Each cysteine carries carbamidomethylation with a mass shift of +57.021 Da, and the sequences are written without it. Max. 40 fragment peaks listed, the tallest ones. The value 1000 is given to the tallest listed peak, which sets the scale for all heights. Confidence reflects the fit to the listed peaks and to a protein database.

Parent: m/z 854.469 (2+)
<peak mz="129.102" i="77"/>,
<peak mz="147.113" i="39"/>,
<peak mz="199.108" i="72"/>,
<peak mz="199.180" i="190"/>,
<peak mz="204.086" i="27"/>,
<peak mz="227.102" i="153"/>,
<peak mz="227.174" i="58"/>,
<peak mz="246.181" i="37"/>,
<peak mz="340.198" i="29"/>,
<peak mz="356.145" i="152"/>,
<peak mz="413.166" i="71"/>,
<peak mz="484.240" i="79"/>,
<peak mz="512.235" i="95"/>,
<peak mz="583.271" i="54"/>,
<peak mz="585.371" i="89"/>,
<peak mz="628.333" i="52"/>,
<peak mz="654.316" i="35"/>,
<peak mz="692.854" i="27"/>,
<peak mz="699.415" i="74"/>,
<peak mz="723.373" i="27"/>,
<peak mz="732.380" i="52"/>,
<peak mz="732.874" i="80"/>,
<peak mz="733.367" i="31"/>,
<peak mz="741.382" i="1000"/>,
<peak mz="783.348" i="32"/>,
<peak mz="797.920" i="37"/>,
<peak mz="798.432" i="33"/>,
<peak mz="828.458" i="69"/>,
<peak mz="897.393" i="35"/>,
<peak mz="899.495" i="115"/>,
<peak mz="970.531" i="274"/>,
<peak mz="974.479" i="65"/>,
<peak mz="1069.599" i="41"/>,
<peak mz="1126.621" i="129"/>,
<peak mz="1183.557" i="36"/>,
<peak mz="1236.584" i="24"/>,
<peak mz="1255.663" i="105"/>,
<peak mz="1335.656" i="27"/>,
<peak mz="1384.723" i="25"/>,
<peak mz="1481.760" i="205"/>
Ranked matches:
1. IIPEEGVAAENPNKVK (near certain)
Modifications: none; Theoretical neutral mass: 1706.9203 Da; Cleavages seen: 13 of 15; Measured neutral mass: 1706.923 Da
Ions assigned:
ion	m/z
y1-H2O	129.10
y1	147.11
PE-CO internal	199.11
a2	199.18
PE internal	227.10
b2	227.17
y2	246.18
PNK internal	340.20
PEE internal	356.15
PEEG internal	413.17
PEEGV internal	512.24
PEEGVA internal	583.27
y5	585.37
y12++	628.33
y13++	692.85
y6	699.42
b14-NH3++	723.37
y14-H2O++	732.38
y14-NH3++	732.87
y14++	741.38
y15++	797.92
y7	828.46
y8	899.50
y9	970.53
y10	1069.60
y11	1126.62
y12	1255.66
y14	1481.76

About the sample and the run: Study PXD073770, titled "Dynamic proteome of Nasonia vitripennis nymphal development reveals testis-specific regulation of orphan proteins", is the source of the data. Taxonomy: Nasonia vitripennis. Digestion protease: trypsin. The mass spectrometer used for acquisition was Q Exactive HF.